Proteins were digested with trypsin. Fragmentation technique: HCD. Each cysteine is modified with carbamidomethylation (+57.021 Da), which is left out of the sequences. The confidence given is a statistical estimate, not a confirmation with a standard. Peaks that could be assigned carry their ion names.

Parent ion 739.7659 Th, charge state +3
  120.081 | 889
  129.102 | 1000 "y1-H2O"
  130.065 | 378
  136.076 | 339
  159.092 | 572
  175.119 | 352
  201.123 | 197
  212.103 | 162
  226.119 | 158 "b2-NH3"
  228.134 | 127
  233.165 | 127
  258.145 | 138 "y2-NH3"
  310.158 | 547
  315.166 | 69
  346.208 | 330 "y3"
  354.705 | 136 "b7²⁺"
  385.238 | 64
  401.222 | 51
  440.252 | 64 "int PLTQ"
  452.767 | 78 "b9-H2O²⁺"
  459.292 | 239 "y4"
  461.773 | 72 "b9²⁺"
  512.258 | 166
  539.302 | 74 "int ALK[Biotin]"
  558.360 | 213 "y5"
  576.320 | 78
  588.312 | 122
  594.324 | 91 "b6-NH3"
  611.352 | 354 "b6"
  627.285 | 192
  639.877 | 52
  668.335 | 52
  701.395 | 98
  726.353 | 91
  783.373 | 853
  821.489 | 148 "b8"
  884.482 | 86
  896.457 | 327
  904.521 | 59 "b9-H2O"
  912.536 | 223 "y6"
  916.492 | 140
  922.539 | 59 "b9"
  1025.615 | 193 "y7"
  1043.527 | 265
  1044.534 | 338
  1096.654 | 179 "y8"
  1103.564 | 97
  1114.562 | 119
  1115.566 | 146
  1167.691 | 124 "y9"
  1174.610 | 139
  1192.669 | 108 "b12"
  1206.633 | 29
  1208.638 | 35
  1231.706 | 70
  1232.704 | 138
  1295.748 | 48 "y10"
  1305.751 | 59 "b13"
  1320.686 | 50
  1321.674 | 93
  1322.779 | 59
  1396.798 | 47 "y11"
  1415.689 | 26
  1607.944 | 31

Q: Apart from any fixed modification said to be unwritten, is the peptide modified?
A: Yes, the peptide is modified: biotinylation on K14.

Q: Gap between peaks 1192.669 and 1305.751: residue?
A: The gap equals 113.082 and corresponds to leucine or isoleucine (L/I), which has a residue mass of 113.084.

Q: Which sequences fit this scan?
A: KNPASLPLTQAALK[Biotin]VLAQK
P(correct): 90%